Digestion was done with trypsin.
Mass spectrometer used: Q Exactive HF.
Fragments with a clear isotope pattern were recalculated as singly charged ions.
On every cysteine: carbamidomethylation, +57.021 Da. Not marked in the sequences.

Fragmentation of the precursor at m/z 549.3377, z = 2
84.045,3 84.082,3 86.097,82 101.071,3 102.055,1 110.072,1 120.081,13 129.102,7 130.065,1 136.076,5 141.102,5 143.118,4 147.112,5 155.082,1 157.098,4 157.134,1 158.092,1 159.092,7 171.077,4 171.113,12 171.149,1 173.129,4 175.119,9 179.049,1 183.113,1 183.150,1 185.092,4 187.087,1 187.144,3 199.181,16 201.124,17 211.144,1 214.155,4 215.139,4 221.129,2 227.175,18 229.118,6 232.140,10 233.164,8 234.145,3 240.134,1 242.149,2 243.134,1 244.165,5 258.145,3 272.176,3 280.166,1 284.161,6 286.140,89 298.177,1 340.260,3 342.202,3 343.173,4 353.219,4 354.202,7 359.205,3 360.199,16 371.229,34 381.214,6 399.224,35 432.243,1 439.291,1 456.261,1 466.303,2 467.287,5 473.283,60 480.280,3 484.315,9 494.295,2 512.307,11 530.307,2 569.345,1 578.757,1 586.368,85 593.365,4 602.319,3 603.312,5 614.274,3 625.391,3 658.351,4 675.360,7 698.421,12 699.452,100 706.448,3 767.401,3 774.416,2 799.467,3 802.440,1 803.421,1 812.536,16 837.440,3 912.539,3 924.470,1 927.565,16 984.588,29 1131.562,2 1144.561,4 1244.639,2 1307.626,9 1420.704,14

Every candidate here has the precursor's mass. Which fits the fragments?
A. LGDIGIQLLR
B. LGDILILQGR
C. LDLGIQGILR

Result: B, LGDILILQGR.

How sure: high, 99%
Fragment assignments: 175.12 is y_1, 232.14 is y_2, 360.20 is y_3, 473.28 is y_4, 586.37 is y_5, 699.45 is y_6, 812.54 is y_7, 927.57 is y_8, 984.59 is y_9, 171.11 is b_2, 286.14 is b_3, 399.22 is b_4, 512.31 is b_5, 625.39 is b_6, 158.09 is y_1-NH3, 343.17 is y_3-NH3, 456.26 is y_4-NH3, 569.35 is y_5-NH3, 381.21 is b_4-H2O, 494.30 is b_5-H2O, 143.12 is a_2, 258.15 is a_3, 371.23 is a_4, 484.32 is a_5, 199.18 is int IL-CO, 201.12 is int DI-CO, 214.16 is int LQ-CO, 227.18 is int IL, 229.12 is int DI, 242.15 is int LQ, 340.26 is int ILI, 342.20 is int DIL, 84.05 is imm. Q-NH3, 86.10 is imm. L/I, 101.07 is imm. Q